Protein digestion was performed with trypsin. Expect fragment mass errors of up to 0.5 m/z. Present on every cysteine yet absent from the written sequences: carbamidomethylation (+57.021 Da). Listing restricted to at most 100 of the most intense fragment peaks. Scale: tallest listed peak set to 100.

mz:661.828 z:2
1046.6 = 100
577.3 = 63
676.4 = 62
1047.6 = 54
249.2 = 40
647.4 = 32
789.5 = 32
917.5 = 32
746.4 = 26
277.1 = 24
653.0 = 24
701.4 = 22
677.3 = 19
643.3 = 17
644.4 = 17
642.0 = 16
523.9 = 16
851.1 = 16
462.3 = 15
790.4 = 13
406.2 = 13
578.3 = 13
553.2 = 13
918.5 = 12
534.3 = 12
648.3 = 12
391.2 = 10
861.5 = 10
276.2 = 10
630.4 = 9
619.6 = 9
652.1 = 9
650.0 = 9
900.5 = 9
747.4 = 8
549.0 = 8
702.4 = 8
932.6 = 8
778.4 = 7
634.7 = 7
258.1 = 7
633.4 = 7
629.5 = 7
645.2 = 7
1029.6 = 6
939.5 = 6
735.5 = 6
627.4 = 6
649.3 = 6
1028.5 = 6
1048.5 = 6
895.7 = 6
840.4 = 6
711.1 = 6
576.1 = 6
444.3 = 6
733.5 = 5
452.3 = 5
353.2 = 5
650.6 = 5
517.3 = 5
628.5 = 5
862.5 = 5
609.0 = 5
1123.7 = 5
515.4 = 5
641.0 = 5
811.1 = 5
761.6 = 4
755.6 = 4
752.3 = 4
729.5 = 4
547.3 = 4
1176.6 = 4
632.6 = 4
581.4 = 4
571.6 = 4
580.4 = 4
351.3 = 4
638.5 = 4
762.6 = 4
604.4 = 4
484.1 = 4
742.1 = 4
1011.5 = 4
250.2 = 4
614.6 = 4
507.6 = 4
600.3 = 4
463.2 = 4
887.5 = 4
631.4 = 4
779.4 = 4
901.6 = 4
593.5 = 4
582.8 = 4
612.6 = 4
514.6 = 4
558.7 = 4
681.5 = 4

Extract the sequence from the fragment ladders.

At charge 2+, a precursor m/z of 661.828 gives a neutral mass of 1321.641 Da.

y series, reading in from the C-terminus, initial value water plus a proton (19.018):
y2 276.2: +257.2 = a gap (could be A + W, or C(+57.02) + P, or E + K/Q, or R + T, in either order)
y3 391.2: +115.0 = D
y4 462.3: +71.1 = A
y5 577.3: +115.0 = D
y6 676.4: +99.1 = V
y7 789.5: +113.1 = L/I
y8 917.5: +128.0 = K/Q
y9 1046.6: +129.1 = E
What is left from the last y ion to MH+: 276.0 = a gap (could be E + F, or E + M(+15.99), or L/I + Y, in either order)

With a proton (1.007) as the starting point, the b ladder from the N-terminus reads:
b2 277.1: +276.1 = a gap (could be E + F, or E + M(+15.99), or L/I + Y, in either order)
b3 406.2: +129.1 = E
b4 534.3: +128.1 = K/Q
b5 647.4: +113.1 = L/I
b6 746.4: +99.0 = V
b7 861.5: +115.1 = D
b8 932.6: +71.1 = A
b10 1176.6: +244.0 = a gap (could be D + E, or F + P, or L/I + M, or M(+15.99) + P, in either order)
From the end of the b ladder to the whole peptide (MH+, less water): 128.0 = K/Q

From b 1176.6, y 276.2 and the neutral mass: 129.1 = E

What the steps support is [gap 276.1]E(K/Q)LVDADE(K/Q); they leave the rest open. Mass does not tell L from I, so L stands for either.

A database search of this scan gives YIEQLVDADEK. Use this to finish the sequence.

276.1 Da is YI, whose residues add up to 276.147.
Peptide mass: 1321.640 Da (calculated).

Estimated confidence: 99%
Fragment matches:
276.2 → y2 +EK
391.2 → y3 +D
462.3 → y4 +A
577.3 → y5 +D
676.4 → y6 +V
789.5 → y7 +L
917.5 → y8 +Q
1046.6 → y9 +E
523.9 → y9^2
277.1 → b2 +YI
406.2 → b3 +E
534.3 → b4 +Q
647.4 → b5 +L
746.4 → b6 +V
861.5 → b7 +D
932.6 → b8 +A
1176.6 → b10 +DE
444.3 → y4-H2O
900.5 → y8-NH3
1028.5 → y9-H2O
517.3 → b4-NH3
630.4 → b5-NH3
729.5 → b6-NH3
249.2 → a2
653.0 → precursor-H2O^2
463.2 → y4 isotope
578.3 → y5 isotope
631.4 → b5-NH3 isotope
648.3 → b5 isotope
677.3 → y6 isotope
747.4 → b6 isotope
790.4 → y7 isotope
862.5 → b7 isotope
901.6 → y8-NH3 isotope
918.5 → y8 isotope